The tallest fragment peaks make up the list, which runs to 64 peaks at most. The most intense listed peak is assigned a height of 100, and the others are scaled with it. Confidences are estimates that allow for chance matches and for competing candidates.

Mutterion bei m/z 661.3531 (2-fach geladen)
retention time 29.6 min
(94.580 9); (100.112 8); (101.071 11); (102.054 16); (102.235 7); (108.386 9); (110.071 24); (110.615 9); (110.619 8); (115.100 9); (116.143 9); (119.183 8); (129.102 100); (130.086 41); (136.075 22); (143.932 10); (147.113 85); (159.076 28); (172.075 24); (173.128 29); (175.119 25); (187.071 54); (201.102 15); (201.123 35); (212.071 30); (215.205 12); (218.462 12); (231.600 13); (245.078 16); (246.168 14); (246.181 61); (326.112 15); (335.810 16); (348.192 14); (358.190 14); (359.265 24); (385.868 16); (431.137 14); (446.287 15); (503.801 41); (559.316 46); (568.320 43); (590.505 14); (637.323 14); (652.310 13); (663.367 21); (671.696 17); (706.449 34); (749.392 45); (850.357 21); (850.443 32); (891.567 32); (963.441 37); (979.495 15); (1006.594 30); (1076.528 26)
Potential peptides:
1. ADEN[+0.9840]GKAYILVK (0.99)
Modifications: deamidation on N4
Molecular formula: C59H96N14O20
Matched intensity: 59%
Neutral mass: 1320.692 Da
Peak identities:
immonium E	102.05
y1-H2O	129.10
y1-NH3	130.09
immonium Y	136.08
y1	147.11
a2	159.08
b2	187.07
DE internal	245.08
y2	246.18
AYI internal	348.19
y3	359.27
b4	431.14
y8++	446.29
y9++	503.80
y10-H2O++	559.32
y10++	568.32
y6	706.45
b8	850.36
y8	891.57
b9	963.44
y9	1006.59
b10	1076.53

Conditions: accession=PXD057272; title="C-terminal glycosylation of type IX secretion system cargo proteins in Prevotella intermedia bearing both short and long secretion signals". Taxon: Prevotella intermedia ATCC 25611 = DSM 20706. Experimental condition: strain: ATCC 25611; medium: brain-heart infusion and tryptic soy broth with hemin, vitamin K and cysteine; time: 24 h growth. Proteolysis: trypsin. Source instrument: Orbitrap Fusion Lumos.